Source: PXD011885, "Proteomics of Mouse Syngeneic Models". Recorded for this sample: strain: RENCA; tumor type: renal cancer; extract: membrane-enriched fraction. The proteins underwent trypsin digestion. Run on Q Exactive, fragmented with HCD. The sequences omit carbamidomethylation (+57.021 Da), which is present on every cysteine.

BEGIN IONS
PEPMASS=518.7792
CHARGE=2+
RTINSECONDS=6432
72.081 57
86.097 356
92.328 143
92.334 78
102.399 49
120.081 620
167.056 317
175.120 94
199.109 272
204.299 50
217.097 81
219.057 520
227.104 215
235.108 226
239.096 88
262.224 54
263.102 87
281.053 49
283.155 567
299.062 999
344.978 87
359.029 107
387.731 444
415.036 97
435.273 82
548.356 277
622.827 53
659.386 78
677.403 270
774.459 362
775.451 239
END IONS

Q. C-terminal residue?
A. It is arginine (R).

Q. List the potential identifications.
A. FDPELLFR (99%)

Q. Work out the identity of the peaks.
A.
- 86.10: immonium L/I
- 120.08: immonium F
- 175.12: y1+
- 199.11: internal-PE-CO
- 227.10: internal-PE
- 235.11: a2+
- 263.10: b2+
- 387.73: y6++
- 435.27: y3+
- 548.36: y4+
- 659.39: y5-H2O+
- 677.40: y5+
- 774.46: y6+

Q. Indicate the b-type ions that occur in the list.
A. b2.

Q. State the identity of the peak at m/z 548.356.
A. The ion observed at m/z 548.356 is y4+. It represents the last 4 residues (LLFR), charge 1+.